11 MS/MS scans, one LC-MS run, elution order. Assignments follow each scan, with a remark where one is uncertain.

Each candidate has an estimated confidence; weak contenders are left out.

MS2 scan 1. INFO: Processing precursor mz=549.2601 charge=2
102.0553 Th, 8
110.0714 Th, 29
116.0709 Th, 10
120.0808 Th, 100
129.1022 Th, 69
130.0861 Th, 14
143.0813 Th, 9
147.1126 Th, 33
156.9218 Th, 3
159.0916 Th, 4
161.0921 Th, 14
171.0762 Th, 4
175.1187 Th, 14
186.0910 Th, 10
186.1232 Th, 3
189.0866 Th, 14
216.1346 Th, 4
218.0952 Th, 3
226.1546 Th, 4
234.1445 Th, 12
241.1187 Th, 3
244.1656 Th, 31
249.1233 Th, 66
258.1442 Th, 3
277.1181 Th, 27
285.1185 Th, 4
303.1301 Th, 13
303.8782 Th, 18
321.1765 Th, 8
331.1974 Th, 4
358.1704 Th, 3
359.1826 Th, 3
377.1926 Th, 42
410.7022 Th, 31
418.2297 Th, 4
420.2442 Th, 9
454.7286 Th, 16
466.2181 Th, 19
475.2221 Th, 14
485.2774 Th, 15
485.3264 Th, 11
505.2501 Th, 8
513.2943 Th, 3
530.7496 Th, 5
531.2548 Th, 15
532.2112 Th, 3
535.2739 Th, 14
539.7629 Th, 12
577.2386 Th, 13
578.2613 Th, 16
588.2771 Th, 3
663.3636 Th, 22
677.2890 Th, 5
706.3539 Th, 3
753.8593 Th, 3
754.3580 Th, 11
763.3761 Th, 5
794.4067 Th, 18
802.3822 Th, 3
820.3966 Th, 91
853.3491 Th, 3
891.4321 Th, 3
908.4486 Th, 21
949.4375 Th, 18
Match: FEGGKC(cam)SSPK picked at isotope +1
Reliability: 99%
Molecular formula: C46H73N13O16S
Theoretical neutral mass: 1095.5019 Da
Residues the ladder does not order: none
Fragment annotation:
imm. E: 102.06
imm. F: 120.08
y1-H2O: 129.10
y1-NH3: 130.09
y1: 147.11
internal GK: 186.12
y2-H2O: 226.15
y2: 244.17
a2: 249.12
b2: 277.12
y3: 331.20
y8^2: 410.70
y4: 418.23
y9-H2O^2: 466.22
y9^2: 475.22
y5: 578.26
y6: 706.35
y7: 763.38
y8-H2O: 802.38
y8: 820.40
b8: 853.35
y9: 949.44

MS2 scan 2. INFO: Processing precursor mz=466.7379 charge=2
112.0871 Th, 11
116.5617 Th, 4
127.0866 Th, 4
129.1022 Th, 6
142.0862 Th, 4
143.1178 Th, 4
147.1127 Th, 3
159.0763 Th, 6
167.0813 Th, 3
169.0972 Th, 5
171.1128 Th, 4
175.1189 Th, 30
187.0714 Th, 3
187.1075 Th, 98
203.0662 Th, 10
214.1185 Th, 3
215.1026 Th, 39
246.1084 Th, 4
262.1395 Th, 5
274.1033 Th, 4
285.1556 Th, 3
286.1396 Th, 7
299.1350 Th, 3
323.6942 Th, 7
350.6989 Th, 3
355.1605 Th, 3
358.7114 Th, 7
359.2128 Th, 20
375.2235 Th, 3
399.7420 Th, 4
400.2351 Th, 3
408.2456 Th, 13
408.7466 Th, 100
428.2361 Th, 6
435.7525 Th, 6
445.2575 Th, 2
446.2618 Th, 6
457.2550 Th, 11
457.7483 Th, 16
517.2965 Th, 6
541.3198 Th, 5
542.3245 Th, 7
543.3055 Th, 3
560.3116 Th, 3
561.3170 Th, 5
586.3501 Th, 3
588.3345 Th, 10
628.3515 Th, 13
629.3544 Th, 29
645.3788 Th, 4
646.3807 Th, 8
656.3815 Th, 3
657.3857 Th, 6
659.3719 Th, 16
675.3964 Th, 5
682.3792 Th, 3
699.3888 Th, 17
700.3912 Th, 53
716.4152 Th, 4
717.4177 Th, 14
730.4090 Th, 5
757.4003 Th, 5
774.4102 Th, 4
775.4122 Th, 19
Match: SN(deam)AAAAALDK
Reliability: 90%
Molecular formula: C38H65N11O16
Theoretical neutral mass: 931.4611 Da
Mass error: +0.2 ppm
Residues the ladder does not order: S1-N2
Fragment annotation:
y1-H2O: 129.10
y1: 147.11
b2: 203.07
a3: 246.11
y2: 262.14
b3: 274.10
y3: 375.22
y4: 446.26
y5: 517.30
y6: 588.33
y7: 659.37
y8: 730.41

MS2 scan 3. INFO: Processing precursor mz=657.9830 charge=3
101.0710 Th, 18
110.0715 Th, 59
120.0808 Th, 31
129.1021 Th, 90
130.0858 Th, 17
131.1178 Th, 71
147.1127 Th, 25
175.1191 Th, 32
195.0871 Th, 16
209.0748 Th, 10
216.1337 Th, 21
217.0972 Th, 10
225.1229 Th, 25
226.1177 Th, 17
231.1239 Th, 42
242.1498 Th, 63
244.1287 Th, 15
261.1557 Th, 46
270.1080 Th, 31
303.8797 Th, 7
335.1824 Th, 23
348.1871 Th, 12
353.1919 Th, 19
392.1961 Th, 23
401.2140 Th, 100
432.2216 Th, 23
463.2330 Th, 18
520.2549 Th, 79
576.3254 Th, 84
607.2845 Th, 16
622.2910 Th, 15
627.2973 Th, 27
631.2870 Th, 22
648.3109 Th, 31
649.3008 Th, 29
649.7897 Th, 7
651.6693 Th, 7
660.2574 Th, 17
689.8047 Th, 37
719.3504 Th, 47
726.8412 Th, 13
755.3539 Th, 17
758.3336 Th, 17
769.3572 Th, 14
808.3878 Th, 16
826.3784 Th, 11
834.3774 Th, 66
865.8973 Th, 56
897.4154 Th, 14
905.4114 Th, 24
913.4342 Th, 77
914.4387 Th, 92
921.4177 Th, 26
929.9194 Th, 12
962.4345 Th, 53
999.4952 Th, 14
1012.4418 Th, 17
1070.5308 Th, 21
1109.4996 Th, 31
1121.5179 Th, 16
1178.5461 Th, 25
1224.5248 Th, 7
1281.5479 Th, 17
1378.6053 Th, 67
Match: LQSKHPGDFGADAQGAMNK
Reliability: 99%
Molecular formula: C83H130N26O28S
Theoretical neutral mass: 1970.9269 Da
Mass error: +0.2 ppm
Residues the ladder does not order: S3-K4
Fragment annotation:
imm. Q: 101.07
imm. H: 110.07
imm. F: 120.08
y1-H2O: 129.10
y1-NH3: 130.09
y1: 147.11
internal SK: 216.13
b2-NH3: 225.12
b2: 242.15
y2-NH3: 244.13
y2: 261.16
internal PGD: 270.11
internal SKH-H2O: 335.18
internal SKH: 353.19
y3: 392.20
b8^2: 432.22
y4: 463.23
y5: 520.25
b5-H2O: 576.33
b12^2: 627.30
y6-NH3: 631.29
y6: 648.31
y14^2: 689.80
y7: 719.35
b14^2: 726.84
b15^2: 755.35
y15^2: 758.33
y8: 834.38
y17^2: 865.90
y9: 905.41
y18-NH3^2: 921.42
y18^2: 929.92
y10: 962.43
y11: 1109.50
y12: 1224.52
y13: 1281.55
y14: 1378.61

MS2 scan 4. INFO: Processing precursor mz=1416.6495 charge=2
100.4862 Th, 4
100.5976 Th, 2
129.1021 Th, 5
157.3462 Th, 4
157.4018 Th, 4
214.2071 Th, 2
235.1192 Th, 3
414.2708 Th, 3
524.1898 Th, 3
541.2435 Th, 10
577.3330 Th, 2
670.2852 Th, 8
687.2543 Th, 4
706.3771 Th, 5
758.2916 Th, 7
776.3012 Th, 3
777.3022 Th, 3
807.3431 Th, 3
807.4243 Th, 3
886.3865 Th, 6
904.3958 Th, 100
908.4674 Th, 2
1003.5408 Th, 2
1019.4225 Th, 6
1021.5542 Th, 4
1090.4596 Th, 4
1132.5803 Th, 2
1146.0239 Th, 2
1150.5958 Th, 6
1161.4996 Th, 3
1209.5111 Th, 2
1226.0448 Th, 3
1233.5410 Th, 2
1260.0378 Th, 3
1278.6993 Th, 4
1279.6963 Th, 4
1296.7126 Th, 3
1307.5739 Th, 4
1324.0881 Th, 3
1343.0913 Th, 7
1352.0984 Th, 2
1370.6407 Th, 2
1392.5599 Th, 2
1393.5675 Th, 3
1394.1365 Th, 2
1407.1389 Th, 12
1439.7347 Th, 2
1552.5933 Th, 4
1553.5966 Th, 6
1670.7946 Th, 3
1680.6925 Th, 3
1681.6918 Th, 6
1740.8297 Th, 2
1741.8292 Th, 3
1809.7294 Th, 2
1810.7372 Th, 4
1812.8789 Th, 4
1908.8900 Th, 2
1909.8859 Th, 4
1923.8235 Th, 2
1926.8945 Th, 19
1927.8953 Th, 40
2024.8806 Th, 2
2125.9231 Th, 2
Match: LAKTYETTLEKC(cam)C(cam)AAADPHEC(cam)YAK picked at isotope +2
Reliability: 99%
Molecular formula: C120H188N32O41S3
Theoretical neutral mass: 2829.2772 Da
Residues the ladder does not order: L1-T4, C13-A14, C21-K24
Fragment annotation:
y1-H2O: 129.10
internal PH: 235.12
b4: 414.27
internal PHEC(cam): 524.19
y4: 541.24
b5: 577.33
y5: 670.29
internal PHEC(cam)Y: 687.25
b6: 706.38
internal PHEC(cam)YA: 758.29
y6: 807.34
b7: 807.42
y7-H2O: 886.39
y7: 904.40
b8: 908.47
b9-H2O: 1003.54
y8: 1019.42
b9: 1021.55
y9: 1090.46
b10-H2O: 1132.58
b10: 1150.60
y10: 1161.50
b11: 1278.70
b11 13C: 1279.70
y12: 1392.56
y12 13C: 1393.57
parent-NH3^2: 1407.14
y13: 1552.59
y13 13C: 1553.60
y14: 1680.69
y14 13C: 1681.69
b15: 1740.83
b15 13C: 1741.83
y15: 1809.73
y15 13C: 1810.74
b17-H2O: 1908.89
b17-H2O 13C: 1909.89
b17: 1926.89
b17 13C: 1927.90

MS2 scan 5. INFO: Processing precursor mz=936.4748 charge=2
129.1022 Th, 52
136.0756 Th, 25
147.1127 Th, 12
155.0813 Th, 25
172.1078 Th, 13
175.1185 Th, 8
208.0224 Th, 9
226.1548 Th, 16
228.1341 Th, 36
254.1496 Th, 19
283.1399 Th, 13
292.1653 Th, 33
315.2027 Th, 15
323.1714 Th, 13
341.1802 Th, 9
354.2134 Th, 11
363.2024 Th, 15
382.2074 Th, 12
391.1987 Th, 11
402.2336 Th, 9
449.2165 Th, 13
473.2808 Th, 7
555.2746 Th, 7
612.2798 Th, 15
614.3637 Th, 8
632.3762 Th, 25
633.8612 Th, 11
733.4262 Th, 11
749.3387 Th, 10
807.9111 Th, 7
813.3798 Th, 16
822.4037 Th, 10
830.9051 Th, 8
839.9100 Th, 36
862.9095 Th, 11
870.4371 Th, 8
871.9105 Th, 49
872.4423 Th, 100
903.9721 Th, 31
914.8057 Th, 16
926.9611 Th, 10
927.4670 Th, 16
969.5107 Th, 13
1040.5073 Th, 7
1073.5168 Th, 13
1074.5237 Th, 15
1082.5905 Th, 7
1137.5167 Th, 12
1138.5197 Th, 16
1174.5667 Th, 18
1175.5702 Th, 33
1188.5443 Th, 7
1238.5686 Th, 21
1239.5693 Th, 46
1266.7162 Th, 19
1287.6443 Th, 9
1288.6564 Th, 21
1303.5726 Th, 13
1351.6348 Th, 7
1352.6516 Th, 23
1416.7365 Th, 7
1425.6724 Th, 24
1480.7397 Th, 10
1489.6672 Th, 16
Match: AGVYKLTGAIM(ox)HYGNMK picked at isotope +2
Reliability: 99%
Molecular formula: C83H132N22O23S2
Theoretical neutral mass: 1868.9277 Da
Residues the ladder does not order: A1-V3, K5-L6, G8-M11, G14-M16
Fragment annotation:
y1-H2O: 129.10
imm. Y: 136.08
y1: 147.11
b3: 228.13
a4: 363.20
b4: 391.20
y4: 449.22
y5: 612.28
b6-H2O: 614.36
b6: 632.38
b7: 733.43
y6: 749.34
parent-NH3^2: 926.96
parent-NH3^2 13C: 927.47
y10-CH4SO: 1073.52
y10-CH4SO 13C: 1074.52
y10: 1137.52
y10 13C: 1138.52
y11-CH4SO: 1174.57
y11-CH4SO 13C: 1175.57
y11: 1238.57
y11 13C: 1239.57
y12-CH4SO: 1287.64
y12-CH4SO 13C: 1288.66

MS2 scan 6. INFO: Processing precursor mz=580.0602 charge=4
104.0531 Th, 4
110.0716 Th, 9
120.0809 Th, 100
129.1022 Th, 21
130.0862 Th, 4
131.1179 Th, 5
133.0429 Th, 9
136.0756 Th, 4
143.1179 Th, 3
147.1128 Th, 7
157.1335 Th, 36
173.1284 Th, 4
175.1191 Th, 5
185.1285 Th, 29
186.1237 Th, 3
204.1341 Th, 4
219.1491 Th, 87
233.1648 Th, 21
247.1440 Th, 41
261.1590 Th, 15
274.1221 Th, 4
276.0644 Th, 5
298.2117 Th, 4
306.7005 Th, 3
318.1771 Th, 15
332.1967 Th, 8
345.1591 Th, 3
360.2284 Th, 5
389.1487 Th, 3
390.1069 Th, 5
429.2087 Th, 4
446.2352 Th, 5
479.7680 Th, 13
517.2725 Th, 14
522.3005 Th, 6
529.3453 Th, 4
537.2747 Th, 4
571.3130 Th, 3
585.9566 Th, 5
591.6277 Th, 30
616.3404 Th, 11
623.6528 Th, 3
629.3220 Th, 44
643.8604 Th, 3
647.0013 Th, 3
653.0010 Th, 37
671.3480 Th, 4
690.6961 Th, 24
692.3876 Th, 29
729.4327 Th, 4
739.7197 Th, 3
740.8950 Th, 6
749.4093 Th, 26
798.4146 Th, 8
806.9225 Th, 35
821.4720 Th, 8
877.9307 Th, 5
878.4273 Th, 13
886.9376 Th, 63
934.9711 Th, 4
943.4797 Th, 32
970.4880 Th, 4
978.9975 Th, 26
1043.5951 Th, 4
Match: VFLALC(cam)DNPKDRGTIVAQGGGK picked at isotope +1
Reliability: 99%
Molecular formula: C100H166N30O31S
Theoretical neutral mass: 2315.2056 Da
Residues the ladder does not order: K10-D11, R12-I15
Fragment annotation:
imm. F: 120.08
y1-H2O: 129.10
y1-NH3: 130.09
imm. C(cam): 133.04
y1: 147.11
internal LA-CO: 157.13
internal LA: 185.13
y2-H2O: 186.12
y2: 204.13
a2: 219.15
internal FL-CO: 233.16
b2: 247.14
internal FL: 261.16
internal LC(cam): 274.12
internal C(cam)D: 276.06
internal LAL: 298.21
y4: 318.18
internal FLA: 332.20
internal ALC(cam): 345.16
b3: 360.23
internal LC(cam)D: 389.15
internal C(cam)DN: 390.11
y5-NH3: 429.21
y5: 446.24
y6: 517.27
y11^2: 522.30
y17^3: 591.63
y7: 616.34
y18^3: 629.32
y13^2: 643.86
y19^3: 653.00
y20^3: 690.70
y14^2: 692.39
y21^3: 739.72
y15-NH3^2: 740.90
y15^2: 749.41
y16-NH3^2: 798.41
y16^2: 806.92
y17-H2O^2: 877.93
y17-NH3^2: 878.43
y17^2: 886.94
y18-NH3^2: 934.97
y18^2: 943.48
y19-NH3^2: 970.49
y19^2: 979.00
y11: 1043.60

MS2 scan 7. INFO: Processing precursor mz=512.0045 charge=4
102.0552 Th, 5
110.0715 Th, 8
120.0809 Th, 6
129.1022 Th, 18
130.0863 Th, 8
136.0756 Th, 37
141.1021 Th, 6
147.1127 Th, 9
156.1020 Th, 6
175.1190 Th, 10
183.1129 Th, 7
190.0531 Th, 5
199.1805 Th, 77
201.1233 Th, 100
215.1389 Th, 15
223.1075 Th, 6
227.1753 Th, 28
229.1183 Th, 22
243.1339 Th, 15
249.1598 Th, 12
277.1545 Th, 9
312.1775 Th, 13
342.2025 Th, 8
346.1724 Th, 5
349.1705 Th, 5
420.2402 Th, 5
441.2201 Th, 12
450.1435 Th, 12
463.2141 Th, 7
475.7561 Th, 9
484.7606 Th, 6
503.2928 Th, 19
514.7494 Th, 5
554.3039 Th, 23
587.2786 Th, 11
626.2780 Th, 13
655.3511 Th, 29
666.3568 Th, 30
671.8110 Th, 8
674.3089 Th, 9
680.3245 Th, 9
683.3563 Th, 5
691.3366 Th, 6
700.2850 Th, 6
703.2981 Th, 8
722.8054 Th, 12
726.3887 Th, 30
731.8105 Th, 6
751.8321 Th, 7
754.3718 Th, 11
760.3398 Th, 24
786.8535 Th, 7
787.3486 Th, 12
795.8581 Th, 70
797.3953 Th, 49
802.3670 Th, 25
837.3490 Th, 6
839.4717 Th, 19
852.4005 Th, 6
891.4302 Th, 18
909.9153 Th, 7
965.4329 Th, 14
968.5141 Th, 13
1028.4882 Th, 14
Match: LLDIAC(cam)W(diox)IHHKYNSDK
Reliability: 85%
Molecular formula: C91H137N25O27S
Theoretical neutral mass: 2043.9836 Da
Mass error: +2.6 ppm
Residues the ladder does not order: W7-I8, S14-D15
Fragment annotation:
imm. H: 110.07
y1-H2O: 129.10
y1-NH3: 130.09
imm. Y: 136.08
y1: 147.11
a2: 199.18
y4-H2O^2: 223.11
b2: 227.18
b3: 342.20
y3: 349.17
internal AC(cam)W(diox): 450.14
y4: 463.21
y8^2: 514.75
y5: 626.28
y10-NH3^2: 671.81
y10^2: 680.32
y11-NH3^2: 751.83
y6: 754.37
y11^2: 760.34
y12-H2O^2: 786.85
y12-NH3^2: 787.35
y12^2: 795.86
y13^2: 852.40
y7: 891.43
y14^2: 909.92
y8: 1028.49

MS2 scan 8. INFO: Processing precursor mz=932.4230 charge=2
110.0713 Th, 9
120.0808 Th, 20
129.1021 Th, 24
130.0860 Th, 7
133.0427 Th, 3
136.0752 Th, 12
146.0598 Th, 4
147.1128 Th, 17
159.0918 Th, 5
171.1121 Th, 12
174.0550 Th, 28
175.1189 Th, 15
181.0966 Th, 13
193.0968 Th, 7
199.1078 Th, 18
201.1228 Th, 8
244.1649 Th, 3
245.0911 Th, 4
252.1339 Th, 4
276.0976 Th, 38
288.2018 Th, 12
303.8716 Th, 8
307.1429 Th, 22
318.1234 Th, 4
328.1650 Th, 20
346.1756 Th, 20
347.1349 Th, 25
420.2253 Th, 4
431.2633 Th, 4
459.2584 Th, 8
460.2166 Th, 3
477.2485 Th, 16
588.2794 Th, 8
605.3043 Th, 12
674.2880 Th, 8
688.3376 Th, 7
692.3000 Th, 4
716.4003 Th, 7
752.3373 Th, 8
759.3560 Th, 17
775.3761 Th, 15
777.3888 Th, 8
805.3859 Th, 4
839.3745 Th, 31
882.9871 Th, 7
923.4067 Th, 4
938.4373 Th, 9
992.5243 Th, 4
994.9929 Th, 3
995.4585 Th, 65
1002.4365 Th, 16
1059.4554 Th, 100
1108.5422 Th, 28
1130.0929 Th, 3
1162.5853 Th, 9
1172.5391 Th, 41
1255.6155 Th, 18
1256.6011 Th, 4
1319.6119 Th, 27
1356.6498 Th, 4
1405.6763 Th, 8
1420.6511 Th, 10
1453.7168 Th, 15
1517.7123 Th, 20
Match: GW(diox)APTFLGYSM(ox)QGLC(cam)K
Reliability: 90%
Molecular formula: C83H122N20O25S2
Theoretical neutral mass: 1862.8331 Da
Mass error: -0.9 ppm
Residues the ladder does not order: G1-W2
Fragment annotation:
imm. F: 120.08
y1-H2O: 129.10
y1-NH3: 130.09
imm. C(cam): 133.04
imm. Y: 136.08
y1: 147.11
imm. W: 159.09
internal LG: 171.11
internal PT-H2O: 181.10
internal PT: 199.11
b2: 276.10
y2: 307.14
internal PTF-H2O: 328.17
internal PTF: 346.18
b3: 347.13
y3: 420.23
internal PTFL: 459.26
y4-NH3: 460.22
y4: 477.25
y5-NH3: 588.28
y5: 605.30
b6-H2O: 674.29
b6: 692.30
y6: 752.34
y13^2: 759.36
y7-CH4SO: 775.38
a7: 777.39
b7: 805.39
y7: 839.37
parent-H2O^2: 923.41
y8-CH4SO: 938.44
y9-CH4SO: 995.46
y8: 1002.44
y9: 1059.46
y10-CH4SO: 1108.54
y10: 1172.54
y11-CH4SO: 1255.62
y11: 1319.61
y12-CH4SO: 1356.65
y12: 1420.65
y13-CH4SO: 1453.72
y13: 1517.71

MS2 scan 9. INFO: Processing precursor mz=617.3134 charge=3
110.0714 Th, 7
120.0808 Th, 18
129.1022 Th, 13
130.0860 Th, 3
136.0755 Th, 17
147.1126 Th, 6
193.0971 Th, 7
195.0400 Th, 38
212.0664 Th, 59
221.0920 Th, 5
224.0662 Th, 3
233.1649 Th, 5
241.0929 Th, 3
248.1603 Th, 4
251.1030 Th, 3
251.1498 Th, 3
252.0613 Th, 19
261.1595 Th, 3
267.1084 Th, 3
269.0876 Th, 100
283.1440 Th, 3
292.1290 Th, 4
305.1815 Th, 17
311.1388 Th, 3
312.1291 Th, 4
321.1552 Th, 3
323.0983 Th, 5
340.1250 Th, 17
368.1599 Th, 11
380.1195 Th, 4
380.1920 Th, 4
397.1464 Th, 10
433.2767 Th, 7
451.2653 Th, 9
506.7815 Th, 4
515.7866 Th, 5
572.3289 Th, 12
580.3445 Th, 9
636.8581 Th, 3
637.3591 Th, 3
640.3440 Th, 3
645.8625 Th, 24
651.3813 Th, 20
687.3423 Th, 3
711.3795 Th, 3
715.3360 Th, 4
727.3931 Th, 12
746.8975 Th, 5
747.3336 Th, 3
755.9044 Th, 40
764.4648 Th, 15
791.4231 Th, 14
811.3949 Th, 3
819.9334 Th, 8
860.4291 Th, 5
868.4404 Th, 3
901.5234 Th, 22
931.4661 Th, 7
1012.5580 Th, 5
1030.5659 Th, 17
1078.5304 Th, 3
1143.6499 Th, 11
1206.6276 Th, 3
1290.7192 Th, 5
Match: NN(-nh3)GAGYFLEHLAFKGTK
Reliability: 65%
Also possible: N(-nh3)NGAGYFLEHLAFKGTK (confidence 10%)
Fragment annotation (best match):
imm. H: 110.07
imm. F: 120.08
y1-H2O: 129.10
y1-NH3: 130.09
imm. Y: 136.08
y1: 147.11
internal GY-CO: 193.10
b2-NH3: 195.04
b2: 212.07
internal GY: 221.09
internal FL-CO: 233.16
a3: 241.09
y2: 248.16
internal HL: 251.15
b3-NH3: 252.06
internal FL: 261.16
internal EH: 267.11
b3: 269.09
internal YF-CO: 283.14
internal AGY: 292.13
y3: 305.18
internal YF: 311.14
a4: 312.13
b4-NH3: 323.10
b4: 340.13
internal GYF: 368.16
b5-NH3: 380.12
internal LEH: 380.19
b5: 397.15
y4: 433.28
y8^2: 451.27
y9-H2O^2: 506.78
y9^2: 515.79
y10^2: 572.33
y5: 580.34
y11-H2O^2: 636.86
y11-H2O^2 13C: 637.36
y11^2: 645.86
y6: 651.38
y12^2: 727.39
y13-H2O^2: 746.90
y13^2: 755.90
y7: 764.46
y14^2: 791.42
y15^2: 819.93
y16^2: 868.44
y8: 901.52
y9-H2O: 1012.56
y9: 1030.57
y10: 1143.65
y11: 1290.72

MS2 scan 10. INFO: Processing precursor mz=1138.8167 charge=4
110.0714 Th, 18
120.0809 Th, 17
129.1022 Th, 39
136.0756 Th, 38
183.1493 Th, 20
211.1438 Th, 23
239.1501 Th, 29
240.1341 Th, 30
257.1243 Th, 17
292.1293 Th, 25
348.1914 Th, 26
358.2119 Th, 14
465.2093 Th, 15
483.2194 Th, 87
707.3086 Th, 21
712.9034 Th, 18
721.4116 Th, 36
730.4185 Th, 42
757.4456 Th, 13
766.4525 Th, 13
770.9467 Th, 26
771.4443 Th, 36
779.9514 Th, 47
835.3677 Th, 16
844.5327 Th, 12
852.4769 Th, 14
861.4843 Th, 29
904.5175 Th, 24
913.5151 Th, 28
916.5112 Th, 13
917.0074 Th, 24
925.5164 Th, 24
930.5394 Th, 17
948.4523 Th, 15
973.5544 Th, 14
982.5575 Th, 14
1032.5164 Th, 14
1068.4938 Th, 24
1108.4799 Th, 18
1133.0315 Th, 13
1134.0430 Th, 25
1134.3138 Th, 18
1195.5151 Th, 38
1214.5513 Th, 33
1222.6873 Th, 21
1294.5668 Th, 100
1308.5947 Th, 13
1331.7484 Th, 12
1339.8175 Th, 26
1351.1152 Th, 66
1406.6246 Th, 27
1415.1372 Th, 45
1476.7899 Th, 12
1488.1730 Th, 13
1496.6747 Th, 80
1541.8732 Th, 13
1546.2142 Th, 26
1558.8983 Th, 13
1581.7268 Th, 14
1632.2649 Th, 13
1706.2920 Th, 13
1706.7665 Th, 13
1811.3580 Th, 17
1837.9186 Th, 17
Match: QKGLLDKFPLFTAVYQIC(cam)YESRPVQEMLSC(cam)LQSHPEHT picked at isotope +2
Reliability: 99%
Molecular formula: C203H313N53O60S3
Theoretical neutral mass: 4549.2232 Da
Residues the ladder does not order: Q1-F8, P9-F11, S21-M27, S33-H34, P35-E36, H37-T38
Fragment annotation:
imm. H: 110.07
b2-H2O^2: 120.08
imm. Y: 136.08
internal PL-CO: 183.15
internal PL: 211.14
b2-H2O: 239.15
b2-NH3: 240.13
y2: 257.12
internal YQ: 292.13
internal FPL: 358.21
y4-H2O: 465.21
y4: 483.22
y6: 707.31
b13-H2O^2: 721.41
b13^2: 730.42
b7-NH3: 766.45
b14-H2O^2: 770.95
b14-NH3^2: 771.44
b14^2: 779.95
y7: 835.37
b15-H2O^2: 852.48
b15^2: 861.48
b8-NH3: 913.52
b16-H2O^2: 916.51
b16-NH3^2: 917.01
b16^2: 925.52
b8: 930.54
y8: 948.45
y18^2: 1068.49
y9: 1108.48
y19^2: 1133.03
parent-NH3^4: 1134.04
y10: 1195.52
y20^2: 1214.55
y21^2: 1294.57
y11: 1308.59
y22^2: 1351.12
y23-NH3^2: 1406.62
y23^2: 1415.14
y24-NH3^2: 1488.17
y24^2: 1496.67
b14-NH3: 1541.87
y25^2: 1546.21
b14: 1558.90
y26^2: 1581.73
y27^2: 1632.26

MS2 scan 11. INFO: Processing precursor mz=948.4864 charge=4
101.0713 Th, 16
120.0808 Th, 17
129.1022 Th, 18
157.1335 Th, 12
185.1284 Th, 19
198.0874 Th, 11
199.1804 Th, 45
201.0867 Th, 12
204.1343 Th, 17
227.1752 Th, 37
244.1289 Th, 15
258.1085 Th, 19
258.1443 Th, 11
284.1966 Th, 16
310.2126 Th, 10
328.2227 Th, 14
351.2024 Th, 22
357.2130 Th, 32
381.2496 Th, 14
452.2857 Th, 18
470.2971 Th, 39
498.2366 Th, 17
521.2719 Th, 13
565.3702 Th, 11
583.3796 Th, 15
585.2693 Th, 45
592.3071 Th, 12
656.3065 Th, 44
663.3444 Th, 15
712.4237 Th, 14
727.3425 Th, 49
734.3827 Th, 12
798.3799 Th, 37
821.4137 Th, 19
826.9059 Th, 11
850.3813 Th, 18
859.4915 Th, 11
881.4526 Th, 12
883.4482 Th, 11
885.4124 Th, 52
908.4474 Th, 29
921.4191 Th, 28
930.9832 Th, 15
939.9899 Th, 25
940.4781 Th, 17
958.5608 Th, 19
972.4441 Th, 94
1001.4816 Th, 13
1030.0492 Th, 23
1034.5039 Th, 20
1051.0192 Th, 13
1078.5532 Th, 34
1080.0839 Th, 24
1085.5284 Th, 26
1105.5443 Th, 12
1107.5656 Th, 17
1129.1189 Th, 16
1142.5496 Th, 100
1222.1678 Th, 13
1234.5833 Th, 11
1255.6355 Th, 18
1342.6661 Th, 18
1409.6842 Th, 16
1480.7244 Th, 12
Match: ILTAALEFVPAHGWTAEAIAEGAQSLGLSSAAASM(ox)FGK picked at isotope +1
Reliability: 99%
Molecular formula: C170H265N43O53S
Theoretical neutral mass: 3788.9084 Da
Residues the ladder does not order: P10-A18, I19-Q24, G37-K38
Fragment annotation:
imm. Q: 101.07
imm. F: 120.08
y1-H2O: 129.10
internal AL-CO: 157.13
internal AL: 185.13
a2: 199.18
internal AE: 201.09
y2: 204.13
b2: 227.18
internal TAA: 244.13
internal AEG: 258.11
internal SLG: 258.14
internal LGL: 284.20
b3-H2O: 310.21
b3: 328.22
y3: 351.20
internal LTAA: 357.21
b4-H2O: 381.25
b5-H2O: 452.29
b5: 470.30
y4: 498.24
y5-CH4SO: 521.27
b6-H2O: 565.37
b6: 583.38
y5: 585.27
y6-CH4SO: 592.31
y6: 656.31
y7-CH4SO: 663.34
b7: 712.42
y7: 727.34
y8-CH4SO: 734.38
y8: 798.38
y9-CH4SO: 821.41
b8: 859.49
y9: 885.41
y10-CH4SO: 908.45
b18-H2O^2: 930.98
b18^2: 939.99
b9: 958.56
y10: 972.44
y12-CH4SO: 1078.55
y11: 1085.53
y12: 1142.55
y13: 1255.64
y14: 1342.67

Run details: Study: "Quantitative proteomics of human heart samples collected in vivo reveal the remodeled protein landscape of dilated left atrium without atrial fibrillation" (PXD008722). The sample material stems from Homo sapiens. Sample details: material: right atrium biopsy; clinical group: mitral valve regurgitation; fraction: 6. Digestion of the proteins employed trypsin. Instrument = Q Exactive; fragmentation = HCD.